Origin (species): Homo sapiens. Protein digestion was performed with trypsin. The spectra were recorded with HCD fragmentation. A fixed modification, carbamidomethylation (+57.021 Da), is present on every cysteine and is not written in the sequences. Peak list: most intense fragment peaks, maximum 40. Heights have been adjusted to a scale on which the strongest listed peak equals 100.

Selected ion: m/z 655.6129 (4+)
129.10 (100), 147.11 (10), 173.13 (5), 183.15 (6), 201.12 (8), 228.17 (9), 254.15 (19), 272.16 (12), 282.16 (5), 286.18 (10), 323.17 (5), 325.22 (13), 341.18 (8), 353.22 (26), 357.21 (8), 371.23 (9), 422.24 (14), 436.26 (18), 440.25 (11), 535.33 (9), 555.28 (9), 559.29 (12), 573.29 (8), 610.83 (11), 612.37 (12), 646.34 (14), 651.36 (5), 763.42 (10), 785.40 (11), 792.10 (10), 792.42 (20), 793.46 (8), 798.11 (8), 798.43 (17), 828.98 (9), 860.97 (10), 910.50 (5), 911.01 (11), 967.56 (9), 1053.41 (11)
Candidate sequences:
1) VKESDKLVATSKITLQDKQNM[Oxidation]VK (0.90)
Calculated mass: 2618.4313 Da
Share of listed intensity explained: 39%
Backbone bonds with an ion: 8 of 22
Source protein: Sorting nexin-9 (SNX9, Q9Y5X1)
Position in protein: 517-539
Observed mass: 2618.422 Da
Residues whose order the peaks leave open: V1-K2, S4-L7, A9-I13, T14-D17, K18-M21
Fragment annotation: y1-18 (129.10) | y10(2+) (610.83) | y16(2+) M+1 (911.01) | b21(3+) (792.10) | y15(2+) (860.97) | y6 (763.42) | y1 (147.11) | b2 (228.17) | b3 (357.21) | y21(3+) (798.11) | y16(2+) (910.50) | p-17(4+) (651.36)